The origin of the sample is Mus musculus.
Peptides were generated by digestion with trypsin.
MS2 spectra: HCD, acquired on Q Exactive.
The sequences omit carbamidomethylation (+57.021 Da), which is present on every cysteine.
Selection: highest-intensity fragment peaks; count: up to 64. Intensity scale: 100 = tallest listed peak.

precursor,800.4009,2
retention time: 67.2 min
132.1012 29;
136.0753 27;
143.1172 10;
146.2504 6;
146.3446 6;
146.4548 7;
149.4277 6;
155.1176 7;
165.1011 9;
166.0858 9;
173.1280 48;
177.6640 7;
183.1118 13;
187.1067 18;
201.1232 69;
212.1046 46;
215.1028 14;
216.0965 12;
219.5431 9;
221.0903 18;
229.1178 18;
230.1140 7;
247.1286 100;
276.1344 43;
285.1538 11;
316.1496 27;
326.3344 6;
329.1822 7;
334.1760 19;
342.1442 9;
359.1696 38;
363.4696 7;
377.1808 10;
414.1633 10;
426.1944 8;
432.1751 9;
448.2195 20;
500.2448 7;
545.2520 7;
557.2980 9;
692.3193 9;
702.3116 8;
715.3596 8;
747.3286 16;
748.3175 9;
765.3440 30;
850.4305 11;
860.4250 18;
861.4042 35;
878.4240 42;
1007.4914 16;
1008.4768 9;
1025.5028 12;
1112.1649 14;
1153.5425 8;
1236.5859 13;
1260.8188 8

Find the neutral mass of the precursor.
Result 1598.787 Da; calc: (m/z − 1.00728) × 2.

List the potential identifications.
YGINTTDIFQTVDL, probability 99%

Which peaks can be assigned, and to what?
132.1012 -> y1, 136.0753 -> immonium Y, 173.1280 -> internal-TV-28, 183.1118 -> internal-TV-18, 187.1067 -> internal-VD-28, 201.1232 -> internal-TV, 212.1046 -> internal-QT-18, 215.1028 -> internal-VD, 216.0965 -> internal-NT, 221.0903 -> b2, 229.1178 -> y2-18, 230.1140 -> internal-QT, 247.1286 -> y2, 276.1344 -> internal-FQ, 285.1538 -> internal-GIN, 316.1496 -> internal-TVD, 329.1822 -> internal-INT, 334.1760 -> b3, 359.1696 -> internal-FQT-18, 377.1808 -> internal-FQT, 432.1751 -> internal-NTTD, 448.2195 -> b4, 557.2980 -> y5-18, 747.3286 -> b7-18, 748.3175 -> b7-17, 765.3440 -> b7, 850.4305 -> a8, 860.4250 -> b8-18, 861.4042 -> b8-17, 878.4240 -> b8, 1007.4914 -> b9-18, 1008.4768 -> b9-17, 1025.5028 -> b9, 1153.5425 -> b10, 1236.5859 -> b11-18

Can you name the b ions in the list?
b2, b3, b4, b7, b8, b9 and b10.

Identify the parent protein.
Transgelin-2 (Tagln2, Q9WVA4), residues 103 to 116.

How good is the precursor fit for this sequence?
The error is +2.8 ppm relative to the theoretical m/z of 800.3987.